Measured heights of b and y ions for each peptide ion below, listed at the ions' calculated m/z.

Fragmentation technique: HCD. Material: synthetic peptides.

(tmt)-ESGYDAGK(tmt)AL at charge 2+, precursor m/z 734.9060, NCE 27
359.213 / 34 = b1
446.245 / 11 = b2
503.266 / 10 = b3
560.397 / 6 = y3
617.418 / 13 = y4
633.840 / 53 = b8++
666.330 / 15 = b4
669.359 / 71 = b9++
688.456 / 94 = y5
781.357 / 100 = b5
803.482 / 14 = y6
852.394 / 5 = b6
1023.567 / 8 = y8
1110.599 / 23 = y9

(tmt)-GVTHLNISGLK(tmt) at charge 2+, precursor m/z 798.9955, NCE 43
287.192 / 65 = b1
376.276 / 71 = y1
386.260 / 79 = b2
487.308 / 81 = b3
489.360 / 9 = y2
546.381 / 36 = y3
606.369 / 16 = y9++
624.367 / 100 = b4
633.413 / 67 = y4
737.451 / 41 = b5
746.497 / 11 = y5
851.494 / 62 = b6
860.540 / 38 = y6
964.578 / 17 = b7
973.624 / 26 = y7
1110.683 / 10 = y8

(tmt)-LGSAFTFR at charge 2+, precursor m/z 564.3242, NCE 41
175.119 / 100 = y1
322.187 / 14 = y2
343.254 / 29 = b1
400.276 / 14 = b2
423.235 / 8 = y3
487.308 / 40 = b3
558.345 / 94 = b4
570.303 / 6 = y4
641.341 / 6 = y5
705.413 / 55 = b5
728.373 / 7 = y6
785.394 / 36 = y7
806.461 / 23 = b6

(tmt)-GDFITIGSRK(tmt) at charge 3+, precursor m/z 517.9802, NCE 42
266.692 / 3 = y2++
287.192 / 14 = b1
338.719 / 5 = y4++
376.276 / 72 = y1
395.261 / 7 = y5++
402.219 / 93 = b2
445.785 / 9 = y6++
502.327 / 10 = y7++
549.287 / 100 = b3
575.861 / 59 = y8++
588.832 / 12 = b9++
633.374 / 10 = y9++
662.371 / 74 = b4
676.430 / 16 = y4
763.419 / 41 = b5
789.514 / 7 = y5
876.503 / 5 = b6
890.562 / 16 = y6
933.524 / 5 = b7
1003.646 / 7 = y7

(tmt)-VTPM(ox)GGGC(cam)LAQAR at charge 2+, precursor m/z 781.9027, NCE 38
175.119 / 28 = y1
246.156 / 6 = y2
329.239 / 100 = b1
374.215 / 5 = y3
430.286 / 87 = b2
445.252 / 6 = y4
558.336 / 6 = y5
567.263 / 5 = y11++
617.787 / 2 = y12++
674.374 / 2 = b4
718.366 / 2 = y6
775.388 / 4 = y7
788.417 / 1 = b6
832.409 / 7 = y8
845.439 / 3 = b7
889.431 / 22 = y9
1005.469 / 3 = b8
1133.519 / 7 = y11
1189.591 / 1 = b10
1234.567 / 4 = y12

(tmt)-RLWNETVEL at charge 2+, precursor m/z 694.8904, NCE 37
132.102 / 14 = y1
261.145 / 4 = y2
386.271 / 8 = b1
400.242 / 12 = b4++
464.764 / 65 = b5++
499.355 / 4 = b2
515.288 / 100 = b6++
564.822 / 46 = b7++
629.343 / 72 = b8++
685.435 / 5 = b3
799.478 / 7 = b4
928.520 / 15 = b5
1029.568 / 28 = b6
1128.636 / 8 = b7
1257.679 / 4 = b8

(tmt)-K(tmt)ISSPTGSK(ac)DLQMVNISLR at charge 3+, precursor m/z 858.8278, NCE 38
175.119 / 46 = y1
288.203 / 8 = y2
294.218 / 16 = b1++
350.760 / 15 = b2++
375.235 / 27 = y3
394.276 / 37 = b3++
437.792 / 45 = b4++
486.318 / 3 = b5++
488.319 / 13 = y4
536.842 / 21 = b6++
565.353 / 21 = b7++
587.428 / 33 = b1
602.362 / 32 = y5
608.869 / 19 = b8++
693.922 / 15 = b9++
700.512 / 12 = b2
701.430 / 30 = y6
751.435 / 100 = b10++
787.544 / 13 = b3
807.977 / 18 = b11++
832.471 / 41 = y7
872.006 / 13 = b12++
874.576 / 23 = b4
937.526 / 3 = b13++
960.530 / 29 = y8
1072.677 / 4 = b6
1073.614 / 28 = y9
1129.698 / 4 = b7
1188.641 / 24 = y10
1200.682 / 3 = b18++
1216.730 / 7 = b8
1358.746 / 5 = y11
1445.778 / 3 = y12
1501.863 / 2 = b10
1700.900 / 3 = y15

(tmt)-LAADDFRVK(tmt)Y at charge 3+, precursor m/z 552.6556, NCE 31
343.254 / 4 = b1
414.291 / 3 = b2
471.292 / 100 = y5++
485.328 / 3 = b3
509.780 / 1 = b7++
528.806 / 10 = y6++
539.339 / 6 = y2
600.355 / 12 = b4
638.407 / 6 = y3
657.356 / 2 = y9++
715.382 / 59 = b5

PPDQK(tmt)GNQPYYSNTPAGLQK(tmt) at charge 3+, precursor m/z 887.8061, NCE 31
310.140 / 6 = b3
376.276 / 12 = y1
398.232 / 3 = b5++
421.768 / 29 = y6++
438.198 / 3 = b4
472.292 / 5 = y7++
483.764 / 6 = b7++
504.334 / 15 = y2
547.793 / 23 = b8++
596.320 / 5 = b9++
617.418 / 6 = y3
674.440 / 20 = y4
677.851 / 17 = b10++
745.477 / 5 = y5
759.383 / 18 = b11++
784.420 / 9 = y12++
795.456 / 3 = b5
802.899 / 11 = b12++
842.530 / 100 = y6
859.920 / 21 = b13++
910.444 / 27 = b14++
943.577 / 14 = y7
966.521 / 6 = b7
994.489 / 3 = b16++
1023.000 / 3 = b17++
1057.620 / 11 = y8
1079.542 / 3 = b18++
1094.579 / 21 = b8
1143.571 / 5 = b19++
1144.652 / 27 = y9
1176.639 / 5 = y17++
1234.153 / 3 = y18++
1307.716 / 12 = y10
1354.695 / 5 = b10
1470.779 / 2 = y11
1517.759 / 3 = b11
1567.832 / 8 = y12

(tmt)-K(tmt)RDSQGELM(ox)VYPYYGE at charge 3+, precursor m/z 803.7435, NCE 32
148.060 / 12 = y1
205.082 / 15 = y2
294.218 / 1 = b1++
368.145 / 19 = y3
429.782 / 5 = b3++
531.209 / 3 = y4
537.327 / 1 = b5++
565.838 / 3 = b6++
587.428 / 2 = b1
628.261 / 19 = y5
630.359 / 17 = b7++
686.901 / 29 = b8++
760.419 / 100 = b9++
791.325 / 4 = y6
809.953 / 79 = b10++
858.556 / 5 = b3
891.485 / 66 = b11++
940.011 / 4 = b12++
1021.543 / 12 = b13++